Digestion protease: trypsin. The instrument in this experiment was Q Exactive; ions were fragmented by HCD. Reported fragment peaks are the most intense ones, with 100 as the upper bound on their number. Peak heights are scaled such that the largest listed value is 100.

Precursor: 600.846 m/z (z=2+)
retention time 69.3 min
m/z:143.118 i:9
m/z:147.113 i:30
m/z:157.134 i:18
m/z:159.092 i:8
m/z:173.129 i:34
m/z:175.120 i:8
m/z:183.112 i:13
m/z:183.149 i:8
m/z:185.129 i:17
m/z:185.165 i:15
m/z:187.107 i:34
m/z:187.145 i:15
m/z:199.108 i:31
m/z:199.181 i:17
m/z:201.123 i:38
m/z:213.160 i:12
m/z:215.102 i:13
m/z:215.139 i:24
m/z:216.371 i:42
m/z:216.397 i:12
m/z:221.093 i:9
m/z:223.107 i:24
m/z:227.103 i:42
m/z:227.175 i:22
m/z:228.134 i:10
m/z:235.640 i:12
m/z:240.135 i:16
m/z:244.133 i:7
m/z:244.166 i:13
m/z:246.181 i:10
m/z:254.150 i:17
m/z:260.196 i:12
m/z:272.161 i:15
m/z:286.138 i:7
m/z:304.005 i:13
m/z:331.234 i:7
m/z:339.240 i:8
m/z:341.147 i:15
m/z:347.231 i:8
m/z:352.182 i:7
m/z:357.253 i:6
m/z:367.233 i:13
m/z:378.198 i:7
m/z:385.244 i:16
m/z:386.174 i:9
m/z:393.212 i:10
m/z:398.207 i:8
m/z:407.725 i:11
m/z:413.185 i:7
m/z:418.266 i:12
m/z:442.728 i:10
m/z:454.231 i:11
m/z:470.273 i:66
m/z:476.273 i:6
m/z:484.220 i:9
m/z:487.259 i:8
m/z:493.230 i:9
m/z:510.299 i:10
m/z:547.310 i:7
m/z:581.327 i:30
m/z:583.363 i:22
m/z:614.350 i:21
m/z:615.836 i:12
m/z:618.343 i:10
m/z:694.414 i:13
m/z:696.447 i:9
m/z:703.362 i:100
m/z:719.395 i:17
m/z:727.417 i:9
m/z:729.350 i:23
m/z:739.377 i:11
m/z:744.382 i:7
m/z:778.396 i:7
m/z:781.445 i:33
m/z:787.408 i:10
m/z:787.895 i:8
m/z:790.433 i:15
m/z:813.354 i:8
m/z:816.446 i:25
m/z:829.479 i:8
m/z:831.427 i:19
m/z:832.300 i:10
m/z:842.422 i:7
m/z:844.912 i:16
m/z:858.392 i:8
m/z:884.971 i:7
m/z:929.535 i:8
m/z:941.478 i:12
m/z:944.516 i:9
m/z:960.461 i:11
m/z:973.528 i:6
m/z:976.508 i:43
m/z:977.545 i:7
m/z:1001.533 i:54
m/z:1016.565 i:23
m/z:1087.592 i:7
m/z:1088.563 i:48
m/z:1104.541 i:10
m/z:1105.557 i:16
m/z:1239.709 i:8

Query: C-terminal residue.
K, that is, lysine.

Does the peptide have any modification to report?
Yes. Modification list: deamidation on N8.

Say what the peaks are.
147.113 (y1) | 378.198 (y4) | 493.230 (y5) | 703.362 (y7) | 352.182 (y7^2+) | 816.446 (y8) | 929.535 (y9) | 1016.565 (y10) | 1087.592 (y11) | 185.129 (b2) | 272.161 (b3) | 385.244 (b4) | 254.150 (b3-H2O) | 367.233 (b4-H2O) | 157.134 (a2) | 244.166 (a3) | 357.253 (a4)

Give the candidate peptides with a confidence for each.
1. IASLLPIN[Deamidated]SGSK	0.98

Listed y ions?
y1, y4, y5, y7, y8, y9, y10 and y11.